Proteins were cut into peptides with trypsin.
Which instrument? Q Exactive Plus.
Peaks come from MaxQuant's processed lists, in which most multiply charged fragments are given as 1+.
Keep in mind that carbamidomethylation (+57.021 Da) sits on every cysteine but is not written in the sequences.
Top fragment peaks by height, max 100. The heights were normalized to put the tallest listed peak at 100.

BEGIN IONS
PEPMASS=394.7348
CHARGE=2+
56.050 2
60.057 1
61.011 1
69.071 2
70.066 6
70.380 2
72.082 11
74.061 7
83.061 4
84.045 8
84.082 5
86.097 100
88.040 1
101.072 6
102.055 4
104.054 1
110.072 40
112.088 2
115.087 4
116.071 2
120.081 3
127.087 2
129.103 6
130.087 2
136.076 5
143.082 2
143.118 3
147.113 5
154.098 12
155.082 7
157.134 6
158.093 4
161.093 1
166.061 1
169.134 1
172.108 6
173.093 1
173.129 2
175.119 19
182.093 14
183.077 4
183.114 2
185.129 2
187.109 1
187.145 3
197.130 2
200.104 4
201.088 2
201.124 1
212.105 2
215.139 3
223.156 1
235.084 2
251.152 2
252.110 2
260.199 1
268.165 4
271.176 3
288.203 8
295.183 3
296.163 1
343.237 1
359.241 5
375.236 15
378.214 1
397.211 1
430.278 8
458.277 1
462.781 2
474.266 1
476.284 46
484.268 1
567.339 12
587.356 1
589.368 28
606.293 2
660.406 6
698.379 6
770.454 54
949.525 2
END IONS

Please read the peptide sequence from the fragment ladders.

A neutral mass of 787.455 Da follows from the precursor at m/z 394.7348 with charge 2+.

y series | from C-terminus | start H2O + H+ (19.018):
y1 175.119: +156.101 = R
y2 288.203: +113.084 = L/I
y3 375.236: +87.033 = S
y4 476.284: +101.048 = T
y5 589.368: +113.084 = L/I
y6 660.406: +71.038 = A
Gap between the last y ion and the whole peptide (MH+): 128.06 = Q

Assigned peptide QAITSLR, theoretical mass 787.455 Da. The steps do not tell L from I, so the letters chosen there are not shown by the ladders.

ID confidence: almost certain
Peaks accounted for: 74.061 is T immonium | 84.045 is Q-NH3 immonium | 86.097 is L/I immonium | 101.072 is a1 | 112.088 is R-NH3 immonium | 157.134 is AI-CO internal | 158.093 is y1-NH3 | 172.108 is a2 | 173.129 is SL-CO internal | 175.119 is y1 | 182.093 is b2-H2O | 183.077 is b2-NH3 | 183.114 is SL-H2O internal | 185.129 is AI internal | 187.145 is IT-CO internal | 197.130 is IT-H2O internal | 200.104 is b2 | 201.124 is SL internal | 215.139 is IT internal | 271.176 is y2-NH3 | 288.203 is y2 | 296.163 is b3-NH3 | 375.236 is y3 | 397.211 is b4-NH3 | 458.277 is y4-H2O | 476.284 is y4 | 589.368 is y5 | 660.406 is y6